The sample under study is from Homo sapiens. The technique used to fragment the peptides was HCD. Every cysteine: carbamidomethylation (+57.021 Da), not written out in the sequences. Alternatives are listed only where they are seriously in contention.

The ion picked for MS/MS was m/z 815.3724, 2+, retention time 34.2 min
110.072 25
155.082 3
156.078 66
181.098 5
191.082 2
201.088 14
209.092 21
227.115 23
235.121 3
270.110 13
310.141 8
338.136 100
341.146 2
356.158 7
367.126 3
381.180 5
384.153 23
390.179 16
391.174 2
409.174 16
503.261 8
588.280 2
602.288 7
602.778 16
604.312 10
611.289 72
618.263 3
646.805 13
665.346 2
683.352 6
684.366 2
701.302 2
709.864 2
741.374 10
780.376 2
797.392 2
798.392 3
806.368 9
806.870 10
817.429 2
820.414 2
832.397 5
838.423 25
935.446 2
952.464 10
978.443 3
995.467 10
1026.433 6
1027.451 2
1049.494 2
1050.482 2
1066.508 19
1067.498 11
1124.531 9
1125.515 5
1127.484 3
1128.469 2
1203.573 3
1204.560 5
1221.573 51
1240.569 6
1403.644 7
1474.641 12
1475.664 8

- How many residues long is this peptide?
  Residue count: 15.

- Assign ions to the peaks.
  m/z 156.08: y1
m/z 227.12: y2
m/z 390.18: y3
m/z 503.26: y4
m/z 604.31: y5
m/z 741.37: y6
m/z 838.42: y7
m/z 952.46: y8
m/z 1067.50: y9
m/z 1124.53: y10
m/z 1221.57: y11
m/z 611.29: y11++
m/z 646.81: y12++
m/z 209.09: b2
m/z 338.14: b3
m/z 409.17: b4
m/z 1026.43: b10
m/z 1127.48: b11
m/z 1240.57: b12
m/z 1403.64: b13
m/z 820.41: y7-H2O
m/z 935.45: y8-NH3
m/z 1049.49: y9-H2O
m/z 1050.48: y9-NH3
m/z 1203.57: y11-H2O
m/z 1204.56: y11-NH3
m/z 602.29: y11-H2O++
m/z 602.78: y11-NH3++
m/z 191.08: b2-H2O
m/z 181.10: a2
m/z 310.14: a3
m/z 381.18: a4
m/z 806.37: precursor-H2O++
m/z 806.87: precursor-NH3++
m/z 155.08: internal PG
m/z 201.09: internal EA
m/z 235.12: internal PH
m/z 270.11: internal PGD
m/z 341.15: internal APGD
m/z 384.15: internal PGDN
m/z 618.26: internal PGDNPH
m/z 683.35: internal PHTLYA
m/z 110.07: immonium H

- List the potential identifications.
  {"(-17.03)-QPEAPGDNPHTLYAH": "99%"}